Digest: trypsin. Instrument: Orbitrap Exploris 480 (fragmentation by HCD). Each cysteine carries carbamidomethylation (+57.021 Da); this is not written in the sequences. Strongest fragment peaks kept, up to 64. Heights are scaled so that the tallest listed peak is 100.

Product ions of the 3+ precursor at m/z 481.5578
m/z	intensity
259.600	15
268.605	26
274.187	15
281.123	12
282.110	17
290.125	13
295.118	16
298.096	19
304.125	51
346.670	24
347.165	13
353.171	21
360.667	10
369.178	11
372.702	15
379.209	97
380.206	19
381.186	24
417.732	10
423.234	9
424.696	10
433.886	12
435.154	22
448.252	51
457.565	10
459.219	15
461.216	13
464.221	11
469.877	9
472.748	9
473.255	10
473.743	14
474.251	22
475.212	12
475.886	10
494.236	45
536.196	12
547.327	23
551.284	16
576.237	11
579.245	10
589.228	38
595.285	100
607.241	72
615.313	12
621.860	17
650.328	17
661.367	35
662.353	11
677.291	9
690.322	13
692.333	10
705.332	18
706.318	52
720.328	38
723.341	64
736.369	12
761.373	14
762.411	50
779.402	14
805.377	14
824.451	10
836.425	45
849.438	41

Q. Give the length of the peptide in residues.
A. 12 residues long.

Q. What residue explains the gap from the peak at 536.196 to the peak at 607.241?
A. The gap amounts to 71.045; the matching residue is alanine (A) at residue mass 71.037.

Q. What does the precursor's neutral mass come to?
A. 1441.652 Da, which is the difference m/z − 1.00728 multiplied by 3.

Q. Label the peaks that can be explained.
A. 379.209 y3, 494.236 y4, 595.285 y5, 723.341 y6, 836.425 y7, 298.096 b2, 435.154 b3, 536.196 b4, 268.605 b4^2, 607.241 b5, 304.125 b5^2, 720.328 b6, 360.667 b6^2, 424.696 b7^2, 475.212 b8^2, 705.332 y6-H2O, 706.318 y6-NH3, 353.171 y6-H2O^2, 259.600 b4-H2O^2, 589.228 b5-H2O, 295.118 b5-H2O^2, 579.245 a5, 692.333 a6, 475.886 p-NH3^3, 423.234 int. HTAI

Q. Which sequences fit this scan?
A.
1. CHHTAIQTDGFR | 99%